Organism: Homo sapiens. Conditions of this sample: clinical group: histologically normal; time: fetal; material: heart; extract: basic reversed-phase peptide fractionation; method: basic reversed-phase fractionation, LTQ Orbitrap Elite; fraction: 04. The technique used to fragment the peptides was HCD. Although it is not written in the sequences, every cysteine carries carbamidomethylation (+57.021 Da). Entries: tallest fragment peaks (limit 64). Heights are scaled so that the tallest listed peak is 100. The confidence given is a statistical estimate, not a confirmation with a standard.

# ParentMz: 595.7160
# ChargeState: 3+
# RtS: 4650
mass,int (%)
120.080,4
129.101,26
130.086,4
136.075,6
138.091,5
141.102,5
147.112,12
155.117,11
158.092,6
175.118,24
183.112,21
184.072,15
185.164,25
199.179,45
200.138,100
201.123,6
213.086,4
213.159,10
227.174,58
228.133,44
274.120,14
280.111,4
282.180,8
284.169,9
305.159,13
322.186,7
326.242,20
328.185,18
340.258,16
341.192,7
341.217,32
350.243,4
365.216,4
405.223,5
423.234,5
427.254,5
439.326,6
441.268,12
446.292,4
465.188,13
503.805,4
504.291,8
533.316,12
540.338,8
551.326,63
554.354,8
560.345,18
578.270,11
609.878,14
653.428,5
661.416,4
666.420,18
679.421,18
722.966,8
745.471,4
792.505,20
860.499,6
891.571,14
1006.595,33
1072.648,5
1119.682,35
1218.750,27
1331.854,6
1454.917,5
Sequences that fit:
1. NLILIVLDVLKPLGHK, 99%
Monoisotopic mass: 1784.1288 Da; Protein match: Developmentally-regulated GTP-binding protein 1 (DRG1, Q9Y295); Residues: 143-158; Precursor neutral mass: 1784.126 Da; Order not fixed by the main ion series: N1-L2
Explained peaks: 147.112 -> y1 | 284.169 -> y2 | 341.192 -> y3 | 551.326 -> y5 | 679.421 -> y6 | 792.505 -> y7 | 891.571 -> y8 | 446.292 -> y8++ | 1006.595 -> y9 | 503.805 -> y9++ | 1119.682 -> y10 | 560.345 -> y10++ | 1218.750 -> y11 | 609.878 -> y11++ | 666.420 -> y12++ | 228.133 -> b2 | 341.217 -> b3 | 1331.854 -> b12 | 129.101 -> y1-H2O | 130.086 -> y1-NH3 | 200.138 -> a2 | 185.164 -> int(IV-CO) | 199.179 -> int(LI-CO) | 213.159 -> int(IV) | 227.174 -> int(LI) | 326.242 -> int(LIV) | 328.185 -> int(VLD) | 340.258 -> int(LIL) | 405.223 -> int(PLGH) | 427.254 -> int(VLDV) | 439.326 -> int(ILIV) | 441.268 -> int(IVLD)